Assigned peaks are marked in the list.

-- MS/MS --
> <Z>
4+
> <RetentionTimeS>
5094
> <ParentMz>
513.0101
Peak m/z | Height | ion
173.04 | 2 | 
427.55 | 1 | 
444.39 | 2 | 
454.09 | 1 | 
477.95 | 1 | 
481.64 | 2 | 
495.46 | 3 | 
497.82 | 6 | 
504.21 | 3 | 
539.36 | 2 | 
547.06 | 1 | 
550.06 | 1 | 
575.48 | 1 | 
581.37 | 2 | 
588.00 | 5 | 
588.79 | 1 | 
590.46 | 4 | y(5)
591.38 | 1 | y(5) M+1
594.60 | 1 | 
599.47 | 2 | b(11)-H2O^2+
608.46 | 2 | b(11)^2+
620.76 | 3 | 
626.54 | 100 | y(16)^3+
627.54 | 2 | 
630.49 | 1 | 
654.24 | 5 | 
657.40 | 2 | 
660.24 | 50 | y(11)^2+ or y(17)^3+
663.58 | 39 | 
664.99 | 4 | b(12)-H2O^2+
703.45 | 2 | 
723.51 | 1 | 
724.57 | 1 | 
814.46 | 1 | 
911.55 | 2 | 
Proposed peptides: {"ATDNSIKEIDQMIADKEK": "99%"}
Share of listed intensity explained: 63%
Protein's organism: Staphylococcus aureus

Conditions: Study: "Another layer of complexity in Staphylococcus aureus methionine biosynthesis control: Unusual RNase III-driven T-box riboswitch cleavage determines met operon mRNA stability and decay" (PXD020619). The origin of the sample is Staphylococcus aureus subsp. aureus str. Newman. The study examines how a T-box riboswitch and RNase III/RNase J-mediated RNA decay control the methionine biosynthesis operon metICFE-mdh in Staphylococcus aureus. For proteomics, bacteria grown in chemically defined medium without methionine were given methionine and sampled over time, both for label-free protein quantification and for protein half-life determination by a SILAC-style heavy/light arginine and lysine medium switch. Proteolysis: trypsin. Fragmented using CID. Fragments were measured at unit resolution, so match them within 0.5 m/z.